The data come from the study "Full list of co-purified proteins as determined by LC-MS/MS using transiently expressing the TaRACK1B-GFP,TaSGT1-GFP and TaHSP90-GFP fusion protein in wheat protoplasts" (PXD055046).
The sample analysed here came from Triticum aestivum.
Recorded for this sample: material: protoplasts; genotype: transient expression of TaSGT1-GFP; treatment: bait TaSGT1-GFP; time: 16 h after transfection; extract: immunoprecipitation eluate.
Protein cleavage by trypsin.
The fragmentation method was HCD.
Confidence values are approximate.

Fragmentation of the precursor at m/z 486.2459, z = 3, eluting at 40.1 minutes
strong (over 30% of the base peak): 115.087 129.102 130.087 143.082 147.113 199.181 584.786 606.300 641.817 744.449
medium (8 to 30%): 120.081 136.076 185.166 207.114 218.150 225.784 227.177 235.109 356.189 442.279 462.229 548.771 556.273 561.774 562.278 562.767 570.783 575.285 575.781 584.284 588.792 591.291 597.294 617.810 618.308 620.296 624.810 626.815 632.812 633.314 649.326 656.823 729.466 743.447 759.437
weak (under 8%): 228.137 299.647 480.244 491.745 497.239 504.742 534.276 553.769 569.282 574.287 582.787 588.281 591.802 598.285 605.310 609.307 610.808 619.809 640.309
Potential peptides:
1) GLGAGGNPEIGMNAAK - strong, 90%
Modifications: none; Calculated mass: 1455.7140 Da; Precursor error: +1.3 ppm; Bond coverage: 6 of 15; Observed mass: 1455.716 Da; Order not shown by the fragments: G1-G3, A4-G5, G6-I10, M12-A14
Peak annotations: y1-18 129.102; y1-17 130.087; y1 147.113; y2 218.150; b3 228.137; b5 356.189; precursor-18(3+) 480.244; y5 534.276; y12-18(2+) 570.783; y6 591.291; b8-18 606.300